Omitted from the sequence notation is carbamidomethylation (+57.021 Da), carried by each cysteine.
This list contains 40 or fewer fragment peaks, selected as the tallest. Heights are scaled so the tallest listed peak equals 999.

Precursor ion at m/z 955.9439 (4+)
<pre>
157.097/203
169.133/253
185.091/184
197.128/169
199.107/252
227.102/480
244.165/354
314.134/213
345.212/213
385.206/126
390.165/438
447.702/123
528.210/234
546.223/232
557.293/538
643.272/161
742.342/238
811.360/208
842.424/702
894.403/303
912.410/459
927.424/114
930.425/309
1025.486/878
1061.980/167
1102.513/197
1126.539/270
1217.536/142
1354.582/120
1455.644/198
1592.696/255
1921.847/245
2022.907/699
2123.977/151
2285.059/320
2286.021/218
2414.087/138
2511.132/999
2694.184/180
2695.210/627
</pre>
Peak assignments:
157.097: internal PS-CO
169.133: internal PV-CO
185.091: internal PS
197.128: internal PV
199.107: internal TP
227.102: internal PE
244.165: y2
314.134: internal PES
345.212: y3
385.206: internal STPV
390.165: internal PEY
528.210: b5-H2O
546.223: b5
557.293: y5
643.272: b6
742.342: b7
811.360: b8-H2O
842.424: y8
912.410: b9-H2O
930.425: b9
1102.513: y10
1126.539: b11
1217.536: y11
1354.582: y12
1455.644: y13
1592.696: y14
1921.847: y17
2022.907: y18
2285.059: y20
2414.087: y21
2511.132: y22
2695.210: y24
Call: MPESTPVSTPVPSPEYVTTEVHTHDMEPSTPDTPK 99%
Modifications: none
Molecular formula: C165H254N40O60S2
Precursor error: -0.8 ppm
Intensity explained: 83%
Neutral mass: 3819.746 Da
Order taken from the database: M1-T5, S8-T9, P10-V11, P12-S13, Y16-V17, T19-V21, M26-E27, P28-T30, P31-D32, P34-K35

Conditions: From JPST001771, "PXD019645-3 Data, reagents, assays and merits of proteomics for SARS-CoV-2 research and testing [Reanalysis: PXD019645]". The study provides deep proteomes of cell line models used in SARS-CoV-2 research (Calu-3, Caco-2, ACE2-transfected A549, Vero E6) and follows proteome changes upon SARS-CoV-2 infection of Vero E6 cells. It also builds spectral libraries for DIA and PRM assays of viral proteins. Experimental condition: material: cells. Protease for the digest: trypsin. Measured on Orbitrap Fusion Lumos.